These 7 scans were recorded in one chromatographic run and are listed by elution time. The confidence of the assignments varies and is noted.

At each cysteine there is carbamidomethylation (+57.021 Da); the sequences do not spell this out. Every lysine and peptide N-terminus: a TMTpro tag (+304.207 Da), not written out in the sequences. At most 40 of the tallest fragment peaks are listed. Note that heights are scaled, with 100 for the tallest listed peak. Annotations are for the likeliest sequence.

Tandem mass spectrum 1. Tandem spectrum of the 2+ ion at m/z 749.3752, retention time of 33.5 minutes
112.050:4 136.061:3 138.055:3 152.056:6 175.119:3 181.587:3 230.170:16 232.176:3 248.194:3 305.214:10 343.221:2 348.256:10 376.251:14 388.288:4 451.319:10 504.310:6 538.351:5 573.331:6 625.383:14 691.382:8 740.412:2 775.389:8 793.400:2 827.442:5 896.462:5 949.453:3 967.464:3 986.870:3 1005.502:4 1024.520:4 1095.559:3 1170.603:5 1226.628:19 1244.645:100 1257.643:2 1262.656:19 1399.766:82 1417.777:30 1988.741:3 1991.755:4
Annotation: 305.214 = tag ion; 348.256 = a1; 376.251 = b1; 451.319 = y1; 504.310 = b2; 538.351 = y2; 573.331 = b3-H3PO4; 625.383 = y3; 740.412 = y4; 775.389 = b5-H3PO4; 827.442 = y5; 896.462 = y6-H3PO4; 949.453 = b7-H3PO4; 1024.520 = y7-H3PO4
Shortlist:
1) AQS(ph)SDSSK (confidence 98%)

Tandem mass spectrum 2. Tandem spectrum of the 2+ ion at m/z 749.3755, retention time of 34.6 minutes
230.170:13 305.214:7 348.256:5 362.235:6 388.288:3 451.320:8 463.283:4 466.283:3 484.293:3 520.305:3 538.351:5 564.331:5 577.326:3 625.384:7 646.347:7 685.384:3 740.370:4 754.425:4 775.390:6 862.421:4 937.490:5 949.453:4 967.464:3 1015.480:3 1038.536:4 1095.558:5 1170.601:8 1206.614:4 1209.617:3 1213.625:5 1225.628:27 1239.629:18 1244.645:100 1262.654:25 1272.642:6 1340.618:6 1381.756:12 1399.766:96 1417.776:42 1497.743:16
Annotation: 305.214 = tag ion; 362.235 = b1; 451.320 = y1; 463.283 = b2; 520.305 = b3; 538.351 = y2; 577.326 = b4; 625.384 = y3; 646.347 = b5-H3PO4; 740.370 = prec-H2O²⁺; 754.425 = y4; 775.390 = b6-H3PO4; 862.421 = b7-H3PO4; 937.490 = y7-H3PO4; 949.453 = b8-H3PO4; 1038.536 = y8-H3PO4; 1497.743 = prec
Shortlist:
1) GTGGS(ph)ESSK (confidence 90%)

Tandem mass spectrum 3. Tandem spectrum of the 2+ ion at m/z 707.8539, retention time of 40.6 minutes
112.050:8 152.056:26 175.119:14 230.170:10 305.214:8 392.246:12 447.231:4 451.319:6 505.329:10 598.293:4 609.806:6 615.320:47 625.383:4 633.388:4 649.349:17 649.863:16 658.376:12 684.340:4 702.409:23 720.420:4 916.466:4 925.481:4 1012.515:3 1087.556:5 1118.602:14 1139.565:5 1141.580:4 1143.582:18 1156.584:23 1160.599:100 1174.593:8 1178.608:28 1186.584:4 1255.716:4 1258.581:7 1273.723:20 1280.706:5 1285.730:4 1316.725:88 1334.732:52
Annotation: 175.119 = y1; 305.214 = tag ion; 392.246 = b1; 447.231 = y4; 505.329 = b2; 598.293 = y6-NH3; 615.320 = y6; 633.388 = b3; 684.340 = y7-H3PO4; 702.409 = b4-H3PO4; 925.481 = y9-H3PO4
Shortlist:
1) SLQS(ph)PAANSR (confidence 99%)

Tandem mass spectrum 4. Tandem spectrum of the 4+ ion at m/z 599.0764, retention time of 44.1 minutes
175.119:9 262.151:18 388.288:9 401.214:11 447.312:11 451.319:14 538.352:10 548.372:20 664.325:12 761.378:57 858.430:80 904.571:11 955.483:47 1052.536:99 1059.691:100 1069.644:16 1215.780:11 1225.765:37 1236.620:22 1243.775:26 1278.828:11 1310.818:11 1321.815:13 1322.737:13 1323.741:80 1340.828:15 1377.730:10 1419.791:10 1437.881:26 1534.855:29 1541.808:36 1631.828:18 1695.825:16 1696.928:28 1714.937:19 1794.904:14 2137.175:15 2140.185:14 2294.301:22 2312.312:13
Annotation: 175.119 = y1; 262.151 = y2; 447.312 = b2²⁺; 664.325 = y6; 761.378 = y7; 858.430 = y8; 955.483 = y9; 1052.536 = y10; 1059.691 = b4-H3PO4; 1236.620 = y12; 1243.775 = b6-H3PO4; 1323.741 = b6-H2O; 1340.828 = b7-H3PO4; 1437.881 = b8-H3PO4
Shortlist:
1) RKPS(ph)PSPPPPTATESR (confidence 98%)

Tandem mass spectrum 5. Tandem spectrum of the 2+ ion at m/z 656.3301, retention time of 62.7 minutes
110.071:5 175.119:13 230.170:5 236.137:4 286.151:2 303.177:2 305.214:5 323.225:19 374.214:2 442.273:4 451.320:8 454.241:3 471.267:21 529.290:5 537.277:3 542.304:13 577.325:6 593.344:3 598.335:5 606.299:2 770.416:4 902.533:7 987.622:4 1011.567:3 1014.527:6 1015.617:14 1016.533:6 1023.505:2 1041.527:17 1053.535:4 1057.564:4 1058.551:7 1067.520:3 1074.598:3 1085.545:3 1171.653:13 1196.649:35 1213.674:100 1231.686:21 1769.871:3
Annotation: 175.119 = y1; 286.151 = y2-NH3; 303.177 = y2; 305.214 = tag ion; 537.277 = y4; 606.299 = y5-H3PO4
Shortlist:
1) RFS(ph)FSQR (confidence 85%)

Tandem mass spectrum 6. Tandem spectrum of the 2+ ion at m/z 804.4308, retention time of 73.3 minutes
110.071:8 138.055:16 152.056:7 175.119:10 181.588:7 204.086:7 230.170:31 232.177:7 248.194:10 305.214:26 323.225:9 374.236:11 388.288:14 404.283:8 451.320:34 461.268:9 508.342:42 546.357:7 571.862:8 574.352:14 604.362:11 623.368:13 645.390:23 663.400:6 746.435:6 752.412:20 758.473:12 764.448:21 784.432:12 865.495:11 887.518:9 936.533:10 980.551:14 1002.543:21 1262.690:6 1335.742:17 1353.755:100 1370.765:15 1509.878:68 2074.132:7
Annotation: 305.214 = tag ion; 451.320 = y1; 461.268 = b2-H3PO4; 508.342 = y2; 574.352 = b3-H3PO4; 623.368 = y3; 645.390 = b4-H3PO4; 752.412 = y4; 758.473 = b5-H3PO4; 865.495 = y5; 887.518 = b6-H3PO4; 936.533 = y6; 1002.543 = b7-H3PO4
Shortlist:
1) S(ph)SLAIEDGK (confidence 80%)
2) SS(ph)LAIEDGK (confidence 15%)

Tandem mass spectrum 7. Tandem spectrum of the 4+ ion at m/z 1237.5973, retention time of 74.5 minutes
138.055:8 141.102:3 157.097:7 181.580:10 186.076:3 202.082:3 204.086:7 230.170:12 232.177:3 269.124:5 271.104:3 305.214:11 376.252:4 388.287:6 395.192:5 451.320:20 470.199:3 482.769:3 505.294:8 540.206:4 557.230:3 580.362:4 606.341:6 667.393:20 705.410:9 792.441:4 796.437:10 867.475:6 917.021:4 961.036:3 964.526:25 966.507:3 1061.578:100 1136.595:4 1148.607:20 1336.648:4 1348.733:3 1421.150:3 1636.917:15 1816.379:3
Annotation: 202.082 = int(SN); 269.124 = int(PGN); 305.214 = tag ion; 376.252 = b1; 395.192 = int(PPAE); 451.320 = y1; 470.199 = int(PGNSN); 482.769 = y6²⁺; 505.294 = b2; 557.230 = int(PGNSNS); 580.362 = y2; 606.341 = b3; 667.393 = y3; 705.410 = b4; 792.441 = b5; 796.437 = y4; 867.475 = y5; 917.021 = b12-H3PO4²⁺; 964.526 = y6; 1061.578 = y7; 1148.607 = y8; 1348.733 = y10; 1636.917 = b10-H3PO4
Shortlist:
1) AETVSQSQKS(ph)PVSNYSECDAPGNSNSSVSISPPAESEK (confidence 65%)
2) AETVSQS(ph)QKSPVSNYSECDAPGNSNSSVSISPPAESEK (confidence 20%)

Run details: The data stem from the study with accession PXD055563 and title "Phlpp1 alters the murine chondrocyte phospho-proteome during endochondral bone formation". The sample under study is from Mus musculus. The study asks whether the phosphatases Phlpp1 and Phlpp2 regulate endochondral ossification and how their loss changes chondrocyte signaling. Chondrocytes from wild type, Phlpp1-/-, Phlpp2-/- and Phlpp1/2 double knockout mice were profiled by TMTpro-multiplexed total and phospho-proteomics, alongside transcriptomics. Sample details: material: chondrocytes; extract: phosphopeptide enriched (Fe-NTA); fraction: 04. Protease: trypsin. The instrument was Orbitrap Fusion Lumos.